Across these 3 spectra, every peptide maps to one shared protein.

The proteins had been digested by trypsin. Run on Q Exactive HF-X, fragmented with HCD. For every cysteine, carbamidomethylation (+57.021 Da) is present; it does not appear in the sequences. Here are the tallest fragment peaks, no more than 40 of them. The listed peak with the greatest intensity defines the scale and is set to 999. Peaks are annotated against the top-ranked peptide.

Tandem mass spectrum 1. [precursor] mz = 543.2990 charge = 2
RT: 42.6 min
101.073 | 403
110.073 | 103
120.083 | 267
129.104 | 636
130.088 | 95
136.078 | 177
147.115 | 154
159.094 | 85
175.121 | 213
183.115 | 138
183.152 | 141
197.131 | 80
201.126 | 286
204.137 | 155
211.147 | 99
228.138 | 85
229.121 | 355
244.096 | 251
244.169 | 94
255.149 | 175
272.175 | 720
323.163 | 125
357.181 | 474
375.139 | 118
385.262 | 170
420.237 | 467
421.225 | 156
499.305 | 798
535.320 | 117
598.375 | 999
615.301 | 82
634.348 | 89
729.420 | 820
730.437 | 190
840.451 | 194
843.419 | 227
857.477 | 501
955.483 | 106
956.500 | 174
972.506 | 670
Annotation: y1 = 175.121, y2 = 272.175, y3 = 385.262, y4 = 499.305, y5 = 598.375, y6 = 729.420, y7 = 857.477, y8 = 972.506, b2 = 229.121, b3 = 357.181, y2-NH3 = 255.149, y7-NH3 = 840.451, y8-NH3 = 955.483, a2 = 201.126, internal IP-CO = 183.152, internal IP = 211.147, internal NI = 228.138, internal DQ = 244.096, internal DQM = 375.139, imm(Q) = 101.073
Putative peptide: IDQMVNIPR
ID confidence: 0.99
Could also be: none found

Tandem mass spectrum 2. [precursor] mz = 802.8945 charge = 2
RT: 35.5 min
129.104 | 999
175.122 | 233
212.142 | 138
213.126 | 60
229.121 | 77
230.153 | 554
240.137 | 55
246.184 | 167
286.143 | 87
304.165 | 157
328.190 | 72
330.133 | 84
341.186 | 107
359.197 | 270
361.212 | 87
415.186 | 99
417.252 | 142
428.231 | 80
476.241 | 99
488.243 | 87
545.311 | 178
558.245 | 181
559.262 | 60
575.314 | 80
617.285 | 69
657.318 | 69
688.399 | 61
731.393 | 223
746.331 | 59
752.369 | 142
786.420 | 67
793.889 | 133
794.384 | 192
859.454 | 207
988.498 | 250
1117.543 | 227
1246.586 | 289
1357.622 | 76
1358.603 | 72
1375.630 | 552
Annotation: y1 = 175.122, y2 = 304.165, y3 = 417.252, y4 = 545.311, y5 = 731.393, y6 = 859.454, y7 = 988.498, y8 = 1117.543, y9 = 1246.586, y10 = 1375.630, y11²⁺ = 752.369, b2 = 230.153, b3 = 359.197, b4 = 488.243, b5 = 617.285, b6 = 746.331, y10-H2O = 1357.622, y10-NH3 = 1358.603, b2-H2O = 212.142, b2-NH3 = 213.126, b3-H2O = 341.186, prec-H2O²⁺ = 793.889, prec-NH3²⁺ = 794.384
Putative peptide: TKEEEEQWQIER
ID confidence: 0.99
Could also be: none found

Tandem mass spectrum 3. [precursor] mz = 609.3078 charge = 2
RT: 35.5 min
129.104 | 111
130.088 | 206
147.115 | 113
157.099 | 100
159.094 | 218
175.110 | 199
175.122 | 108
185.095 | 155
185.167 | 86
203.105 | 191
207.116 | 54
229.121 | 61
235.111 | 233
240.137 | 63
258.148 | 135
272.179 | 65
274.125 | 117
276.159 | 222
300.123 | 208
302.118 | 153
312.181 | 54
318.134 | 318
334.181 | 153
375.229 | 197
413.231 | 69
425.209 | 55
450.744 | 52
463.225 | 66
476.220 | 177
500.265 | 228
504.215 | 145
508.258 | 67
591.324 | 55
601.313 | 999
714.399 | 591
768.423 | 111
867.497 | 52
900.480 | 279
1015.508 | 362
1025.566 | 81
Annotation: y1 = 175.122, y2 = 312.181, y3 = 413.231, y4 = 500.265, y5 = 601.313, y6 = 714.399, y7 = 900.480, y7²⁺ = 450.744, y8 = 1015.508, y8²⁺ = 508.258, b2 = 203.105, b3 = 318.134, b4 = 504.215, b2-H2O = 185.095, b3-H2O = 300.123, a2 = 175.110, a4 = 476.220, internal DW-CO = 274.125, internal DW = 302.118, imm(W) = 159.094
Putative peptide: TTDWITSTHR
ID confidence: 0.99
Could also be: none found

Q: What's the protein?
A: Thiamine pyrophosphate-dependent dehydrogenase E1 component subunit alpha (RAK27_09520, A0AAW9K5G8, Carnobacterium maltaromaticum).

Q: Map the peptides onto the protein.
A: TTDWITSTHR (65-74), IDQMVNIPR (190-198), TKEEEEQWQIER (261-272).

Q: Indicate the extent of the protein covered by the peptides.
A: 31 of 329 amino acid residues (9%).